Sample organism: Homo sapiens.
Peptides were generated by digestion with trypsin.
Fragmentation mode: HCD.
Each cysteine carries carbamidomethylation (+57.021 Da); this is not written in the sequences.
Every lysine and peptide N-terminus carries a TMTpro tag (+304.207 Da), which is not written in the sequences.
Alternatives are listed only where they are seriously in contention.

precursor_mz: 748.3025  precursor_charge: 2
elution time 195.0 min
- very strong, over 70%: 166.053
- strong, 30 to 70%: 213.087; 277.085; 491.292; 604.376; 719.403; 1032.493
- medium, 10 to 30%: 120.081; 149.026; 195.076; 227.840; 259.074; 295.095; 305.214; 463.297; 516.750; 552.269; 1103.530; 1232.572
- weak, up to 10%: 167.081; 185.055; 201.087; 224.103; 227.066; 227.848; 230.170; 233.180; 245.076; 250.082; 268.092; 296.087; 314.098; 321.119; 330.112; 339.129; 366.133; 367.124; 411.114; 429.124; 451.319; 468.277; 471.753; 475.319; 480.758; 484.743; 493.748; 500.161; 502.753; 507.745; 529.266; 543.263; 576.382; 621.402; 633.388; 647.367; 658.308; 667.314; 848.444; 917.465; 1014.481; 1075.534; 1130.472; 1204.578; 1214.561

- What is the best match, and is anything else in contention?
  WLDES[Phospho]DAEM[Oxidation]
Estimated confidence: confident
Close rivals: none close

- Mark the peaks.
  166.053 -> y1+ | 295.095 -> y2+ | 366.133 -> y3+ | 491.292 -> b1+ | 604.376 -> b2+ | 719.403 -> b3+ | 848.444 -> b4+ | 1130.472 -> b6+ | 277.085 -> y2-H2O+ | 917.465 -> b5-H3PO4+ | 1032.493 -> b6-H3PO4+ | 1103.530 -> b7-H3PO4+ | 1232.572 -> b8-H3PO4+ | 463.297 -> a1+ | 576.382 -> a2+ | 201.087 -> AE internal | 227.066 -> DE-H2O internal | 245.076 -> DE internal | 305.214 -> whole tag

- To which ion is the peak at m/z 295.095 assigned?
  Peak m/z 295.095 -> y2+: the last 2 residues (EM), charge 1+.

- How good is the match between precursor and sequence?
  The mass error is -0.4 ppm, as the calculated m/z is 748.3028.

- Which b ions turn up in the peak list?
  b1, b2, b3, b4 and b6.

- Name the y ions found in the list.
  y1, y2 and y3.